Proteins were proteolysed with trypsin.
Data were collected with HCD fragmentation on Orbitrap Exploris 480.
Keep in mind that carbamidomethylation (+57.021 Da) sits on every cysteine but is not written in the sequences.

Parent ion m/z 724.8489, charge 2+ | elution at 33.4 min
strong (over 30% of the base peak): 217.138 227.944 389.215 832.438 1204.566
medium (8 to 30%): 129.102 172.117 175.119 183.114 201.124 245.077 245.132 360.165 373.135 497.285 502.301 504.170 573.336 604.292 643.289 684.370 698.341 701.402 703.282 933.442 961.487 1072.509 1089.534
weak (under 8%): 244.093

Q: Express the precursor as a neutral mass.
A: Neutral mass: 1447.683 Da; formula: (m/z − 1.00728) × 2.

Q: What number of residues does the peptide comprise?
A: Number of residues: 13.

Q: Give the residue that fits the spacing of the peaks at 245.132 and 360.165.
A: Gap 115.033: aspartate (D), residue mass 115.027.

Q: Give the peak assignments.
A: y4 (389.215); y5 +I (502.301); y6 +A (573.336); y7 +Q (701.402); y8 +M (832.438); y9 +E (961.487); y10 +Q (1089.534); y11 +D (1204.566); b2 +MI (245.132); b3 +D (360.165); y1-H2O (129.102); y7-NH3 (684.370); y10-NH3 (1072.509); a2 (217.138); internal DQ (244.093); internal DQE (373.135)

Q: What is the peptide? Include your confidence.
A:
- MIDQEMQAIGGQK (prob. 99%)

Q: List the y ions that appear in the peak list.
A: y4, y5, y6, y7, y8, y9, y10 and y11.

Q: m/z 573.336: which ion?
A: You are looking at y6 at m/z 573.336, which corresponds to the last 6 residues (AIGGQK), charge 1+.